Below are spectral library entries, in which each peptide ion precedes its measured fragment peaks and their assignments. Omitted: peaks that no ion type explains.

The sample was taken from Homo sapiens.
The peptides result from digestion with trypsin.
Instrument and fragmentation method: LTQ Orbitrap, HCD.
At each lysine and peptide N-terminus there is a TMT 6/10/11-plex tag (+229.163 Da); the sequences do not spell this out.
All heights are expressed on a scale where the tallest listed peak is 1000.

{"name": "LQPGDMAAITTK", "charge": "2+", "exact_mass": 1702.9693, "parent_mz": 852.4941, "mass": [230.171, 270.109, 315.260, 343.255, 376.276, 401.150, 443.319, 471.314, 472.186, 477.324, 543.225, 578.372, 672.367, 691.456, 740.415, 762.495, 833.529, 871.453, 942.493, 964.570, 1013.529, 1126.611, 1136.620, 1233.673, 1344.712, 1361.729], "I": [1000, 82, 223, 484, 256, 34, 142, 508, 49, 169, 108, 256, 38, 107, 202, 95, 67, 77, 80, 100, 115, 66, 38, 228, 40, 31], "annotation": ["whole tag", "int(PGD)", "a1+", "b1+", "y1+", "int(PGDM)", "a2+", "b2+", "int(PGDMA)", "y2+", "int(PGDMAA)", "y3+", "y11-H2O++", "y4+", "b5+", "y5+", "y6+", "b6+", "b7+", "y7+", "b8+", "b9+", "y9+", "y10+", "y11-NH3+", "y11+"]}
Reliability: 99%